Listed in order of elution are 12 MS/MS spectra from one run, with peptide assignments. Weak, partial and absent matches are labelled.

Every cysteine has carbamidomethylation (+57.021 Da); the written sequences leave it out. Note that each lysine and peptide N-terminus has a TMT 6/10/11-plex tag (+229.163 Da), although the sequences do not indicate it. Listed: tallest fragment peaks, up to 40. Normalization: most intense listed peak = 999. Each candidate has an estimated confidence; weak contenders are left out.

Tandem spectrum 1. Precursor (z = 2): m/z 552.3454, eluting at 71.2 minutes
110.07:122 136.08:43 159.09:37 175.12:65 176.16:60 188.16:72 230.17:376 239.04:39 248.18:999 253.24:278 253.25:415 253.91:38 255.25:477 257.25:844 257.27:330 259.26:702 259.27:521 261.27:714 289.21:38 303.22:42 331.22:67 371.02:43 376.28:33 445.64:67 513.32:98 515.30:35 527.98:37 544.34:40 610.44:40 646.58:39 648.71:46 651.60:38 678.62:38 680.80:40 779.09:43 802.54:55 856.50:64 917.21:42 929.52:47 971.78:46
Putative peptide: no confident match

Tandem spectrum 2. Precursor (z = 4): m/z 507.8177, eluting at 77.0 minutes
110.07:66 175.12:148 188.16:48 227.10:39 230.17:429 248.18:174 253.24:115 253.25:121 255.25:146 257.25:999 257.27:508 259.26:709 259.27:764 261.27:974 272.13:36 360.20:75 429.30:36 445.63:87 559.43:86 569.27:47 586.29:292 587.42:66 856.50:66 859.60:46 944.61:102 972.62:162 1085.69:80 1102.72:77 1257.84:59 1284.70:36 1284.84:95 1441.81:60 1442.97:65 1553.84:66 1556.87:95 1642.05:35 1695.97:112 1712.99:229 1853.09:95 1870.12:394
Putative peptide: KLSGQLKPEANR (prob. 90%)
Bonds covered: 6 of 11 | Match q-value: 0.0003 | From protein: Patched 1 (MGAL_10B005736, A0A8B6DY98)
Peak labels: 230.17 whole tag, 586.29 y5, 972.62 b5, 175.12 y1, 559.43 a1, 1085.69 b6, 360.20 y3, 587.42 b1, 1442.97 b7, 1441.81 y11, 569.27 y5-NH3, 272.13 y2-NH3

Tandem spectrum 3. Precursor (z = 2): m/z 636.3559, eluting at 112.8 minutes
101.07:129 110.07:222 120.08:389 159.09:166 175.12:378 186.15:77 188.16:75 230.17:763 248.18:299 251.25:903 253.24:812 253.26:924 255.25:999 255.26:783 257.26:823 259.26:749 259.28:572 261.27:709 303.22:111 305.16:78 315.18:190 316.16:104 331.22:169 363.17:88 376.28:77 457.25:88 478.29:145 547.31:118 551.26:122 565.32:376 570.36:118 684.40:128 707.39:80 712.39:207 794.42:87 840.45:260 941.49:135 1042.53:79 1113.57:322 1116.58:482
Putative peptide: TFSFQVSAR (prob. 95%)
Bonds covered: 6 of 8 | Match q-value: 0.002
Peak labels: 230.17 whole tag, 120.08 immonium F, 175.12 y1, 565.32 b3, 840.45 b5, 712.39 b4, 315.18 y3-H2O, 331.22 b1, 478.29 b2, 941.49 y8, 101.07 immonium Q, 684.40 a4, 547.31 b3-H2O, 303.22 a1, 316.16 y3-NH3, 363.17 internal SFQ, 794.42 y7, 707.39 y6

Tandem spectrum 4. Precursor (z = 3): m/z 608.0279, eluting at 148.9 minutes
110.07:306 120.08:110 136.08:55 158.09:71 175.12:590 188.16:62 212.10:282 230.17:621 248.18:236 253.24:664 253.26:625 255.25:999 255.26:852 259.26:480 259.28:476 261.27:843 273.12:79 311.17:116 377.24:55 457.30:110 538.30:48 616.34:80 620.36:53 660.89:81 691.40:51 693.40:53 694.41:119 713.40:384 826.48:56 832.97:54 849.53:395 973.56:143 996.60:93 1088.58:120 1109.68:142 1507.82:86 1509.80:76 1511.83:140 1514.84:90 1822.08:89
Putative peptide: FKDFLPNVLDR (prob. 99%)
Bonds covered: 8 of 10 | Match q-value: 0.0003 | From protein: Thioredoxin domain-containing protein (MGAL_10B075725, A0A8B6GYM3)
Peak labels: 230.17 whole tag, 175.12 y1, 849.53 b3, 713.40 y6, 973.56 y8, 1109.68 b5, 1088.58 y9, 311.17 internal PNV, 120.08 immonium F, 996.60 b4, 1822.08 precursor, 660.89 b7++, 616.34 y5, 273.12 y2-NH3, 158.09 y1-NH3, 826.48 y7, 377.24 b1, 620.36 internal KDF

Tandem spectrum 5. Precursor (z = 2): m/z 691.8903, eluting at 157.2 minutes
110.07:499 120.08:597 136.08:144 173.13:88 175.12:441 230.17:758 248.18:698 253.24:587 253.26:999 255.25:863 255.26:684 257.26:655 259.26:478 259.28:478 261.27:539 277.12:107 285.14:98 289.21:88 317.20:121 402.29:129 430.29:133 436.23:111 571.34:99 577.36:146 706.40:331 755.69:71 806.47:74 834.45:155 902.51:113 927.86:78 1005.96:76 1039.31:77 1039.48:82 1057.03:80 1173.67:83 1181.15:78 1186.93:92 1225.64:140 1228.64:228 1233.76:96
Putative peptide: SLFEQIFNR (prob. 90%)
Bonds covered: 7 of 8 | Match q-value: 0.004 | From protein: Meiosis arrest female protein 1 (MGAL_10B028037, A0A8B6C009)
Peak labels: 230.17 whole tag, 120.08 immonium F, 175.12 y1, 706.40 b4, 834.45 b5, 577.36 b3, 430.29 b2, 402.29 a2, 317.20 b1, 436.23 y3, 289.21 a1, 806.47 a5

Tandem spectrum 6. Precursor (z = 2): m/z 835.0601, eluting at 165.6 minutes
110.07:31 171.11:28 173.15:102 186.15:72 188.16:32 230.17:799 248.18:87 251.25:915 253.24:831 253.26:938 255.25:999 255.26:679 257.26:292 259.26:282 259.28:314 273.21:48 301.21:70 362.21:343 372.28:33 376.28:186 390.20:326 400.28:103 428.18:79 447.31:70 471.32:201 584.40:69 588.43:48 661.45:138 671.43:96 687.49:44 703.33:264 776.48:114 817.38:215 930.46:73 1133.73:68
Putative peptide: AVALSPLTVLVK (prob. 90%)
Bonds covered: 8 of 11 | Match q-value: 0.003 | From protein: protein-tyrosine-phosphatase (MGAL_10B075682, A0A8B6HHH4)
Peak labels: 230.17 whole tag, 471.32 b3, 376.28 y1, 400.28 b2, 671.43 b5, 301.21 b1, 584.40 b4, 588.43 y3, 273.21 a1, 687.49 y4, 372.28 a2

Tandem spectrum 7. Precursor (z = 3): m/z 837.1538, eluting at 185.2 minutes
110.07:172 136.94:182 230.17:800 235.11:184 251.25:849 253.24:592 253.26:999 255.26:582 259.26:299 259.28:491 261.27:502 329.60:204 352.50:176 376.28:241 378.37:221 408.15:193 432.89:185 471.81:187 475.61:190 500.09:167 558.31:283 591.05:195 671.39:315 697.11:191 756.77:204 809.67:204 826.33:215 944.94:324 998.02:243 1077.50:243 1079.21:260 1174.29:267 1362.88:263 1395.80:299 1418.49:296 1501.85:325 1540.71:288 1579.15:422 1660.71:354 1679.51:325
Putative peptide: no peptide assigned

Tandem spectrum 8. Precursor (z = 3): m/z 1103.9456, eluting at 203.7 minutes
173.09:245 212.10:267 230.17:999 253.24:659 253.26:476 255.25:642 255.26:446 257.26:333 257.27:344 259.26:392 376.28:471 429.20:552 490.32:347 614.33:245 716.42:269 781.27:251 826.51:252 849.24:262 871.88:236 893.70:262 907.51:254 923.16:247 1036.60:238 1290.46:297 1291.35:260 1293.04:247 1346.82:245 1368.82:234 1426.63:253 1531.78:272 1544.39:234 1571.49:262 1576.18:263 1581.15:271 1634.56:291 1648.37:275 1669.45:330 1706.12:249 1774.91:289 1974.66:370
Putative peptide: not identified

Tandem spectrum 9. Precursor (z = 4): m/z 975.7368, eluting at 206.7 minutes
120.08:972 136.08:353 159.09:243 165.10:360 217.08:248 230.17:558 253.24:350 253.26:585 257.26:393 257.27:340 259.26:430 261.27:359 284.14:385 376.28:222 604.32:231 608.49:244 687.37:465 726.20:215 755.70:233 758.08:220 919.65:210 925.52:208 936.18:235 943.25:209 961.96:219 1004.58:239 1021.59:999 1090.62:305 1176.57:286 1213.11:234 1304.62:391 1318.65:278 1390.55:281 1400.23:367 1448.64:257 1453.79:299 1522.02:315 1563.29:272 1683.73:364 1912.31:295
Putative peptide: TPMQWSSEQPNAGFTDPTFMPWIPLGTNYK (prob. 60%)
Peak labels: 1021.59 y7, 120.08 immonium F, 230.17 whole tag, 687.37 b4, 1304.62 b9, 136.08 immonium Y, 1176.57 b8, 159.09 immonium W, 1004.58 y7-NH3, 376.28 y1

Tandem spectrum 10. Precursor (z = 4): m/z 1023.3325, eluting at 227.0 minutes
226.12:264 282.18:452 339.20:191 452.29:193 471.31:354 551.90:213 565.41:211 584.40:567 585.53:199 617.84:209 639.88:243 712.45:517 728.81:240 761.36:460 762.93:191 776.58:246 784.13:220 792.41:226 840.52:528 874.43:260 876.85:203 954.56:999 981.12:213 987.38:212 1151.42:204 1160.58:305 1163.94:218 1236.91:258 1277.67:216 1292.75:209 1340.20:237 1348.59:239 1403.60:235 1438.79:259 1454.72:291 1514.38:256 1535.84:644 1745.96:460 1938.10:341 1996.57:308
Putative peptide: QLIQQNPQILPALLQQIGQSNPPLLQLISQNQER (prob. 90%)
Bonds covered: 10 of 33 | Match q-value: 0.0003 | From protein: UV excision repair protein RAD23 (MGAL_10B011935, A0A8B6CYY5)
Peak labels: 954.56 b6, 1535.84 y13, 584.40 b3, 840.52 b5, 712.45 b4, 761.36 y6, 282.18 internal LPA, 471.31 b2, 874.43 y7, 1438.79 y12, 1292.75 b9, 452.29 internal PQIL, 339.20 internal PQI

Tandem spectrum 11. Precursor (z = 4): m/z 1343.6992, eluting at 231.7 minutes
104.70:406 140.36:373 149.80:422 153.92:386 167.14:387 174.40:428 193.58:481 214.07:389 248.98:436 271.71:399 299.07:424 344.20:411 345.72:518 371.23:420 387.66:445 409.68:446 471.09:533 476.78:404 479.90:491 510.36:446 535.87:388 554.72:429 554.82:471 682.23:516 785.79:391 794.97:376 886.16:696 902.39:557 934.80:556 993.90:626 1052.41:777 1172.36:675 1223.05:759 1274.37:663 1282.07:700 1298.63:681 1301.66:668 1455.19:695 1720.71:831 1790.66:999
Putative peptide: no peptide assigned

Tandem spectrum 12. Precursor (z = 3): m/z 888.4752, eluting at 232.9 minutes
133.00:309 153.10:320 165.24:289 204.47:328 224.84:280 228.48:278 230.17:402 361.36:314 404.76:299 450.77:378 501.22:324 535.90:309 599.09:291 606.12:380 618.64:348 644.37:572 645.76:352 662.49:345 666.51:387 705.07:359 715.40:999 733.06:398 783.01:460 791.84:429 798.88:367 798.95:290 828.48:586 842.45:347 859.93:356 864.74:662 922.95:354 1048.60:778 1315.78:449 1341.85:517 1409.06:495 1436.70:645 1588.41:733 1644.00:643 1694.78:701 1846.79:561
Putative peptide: WVEAIQTGLPMCALGAFFGPLR (prob. 60%)
Peak labels: 715.40 b4, 1048.60 y10, 828.48 b5, 644.37 b3, 230.17 whole tag

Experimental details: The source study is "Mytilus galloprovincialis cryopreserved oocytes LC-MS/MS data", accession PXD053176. The sample was prepared from Mytilus galloprovincialis. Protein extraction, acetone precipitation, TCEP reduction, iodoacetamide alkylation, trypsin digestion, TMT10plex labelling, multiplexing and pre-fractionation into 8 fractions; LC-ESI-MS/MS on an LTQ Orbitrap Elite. The sample: material: oocytes; multiplexed conditions: seawater control, DMSO 1.5 M, ethylene glycol 1.5 M, each cryoprotectant with flash freezing or monitored slow freezing; fraction: 8. Enzyme: trypsin. These spectra were measured on LTQ Orbitrap Elite.